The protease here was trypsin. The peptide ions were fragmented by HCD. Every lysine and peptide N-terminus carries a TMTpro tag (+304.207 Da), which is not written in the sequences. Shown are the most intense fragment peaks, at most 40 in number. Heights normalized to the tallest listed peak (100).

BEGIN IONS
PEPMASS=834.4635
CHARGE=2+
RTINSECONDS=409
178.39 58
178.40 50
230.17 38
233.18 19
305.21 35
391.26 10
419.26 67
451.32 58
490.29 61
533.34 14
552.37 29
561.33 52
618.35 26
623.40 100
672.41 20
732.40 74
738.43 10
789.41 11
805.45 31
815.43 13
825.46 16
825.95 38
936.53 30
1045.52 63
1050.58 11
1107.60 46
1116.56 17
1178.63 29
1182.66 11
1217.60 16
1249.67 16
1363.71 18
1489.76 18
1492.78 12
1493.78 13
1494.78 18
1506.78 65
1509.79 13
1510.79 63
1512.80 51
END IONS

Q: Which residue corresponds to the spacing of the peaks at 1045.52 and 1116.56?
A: Gap: 71.04 | Match: alanine (A) | Residue mass: 71.04

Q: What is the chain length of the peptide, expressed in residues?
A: The peptide is 11 residues long.

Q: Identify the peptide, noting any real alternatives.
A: NAAGNTPDATK
Certainty: confident

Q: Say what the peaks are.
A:
623.40	y3
732.40	b5
419.26	b1
1045.52	b8
490.29	b2
451.32	y1
561.33	b3
1107.60	y8
825.95	prec-NH3 2+
305.21	whole tag
936.53	y6
1178.63	y9
552.37	y2
618.35	b4
1116.56	b9
1217.60	b10
1249.67	y10
825.46	prec-H2O 2+
533.34	a3
815.43	b6-H2O
1050.58	y7
738.43	y4
391.26	a1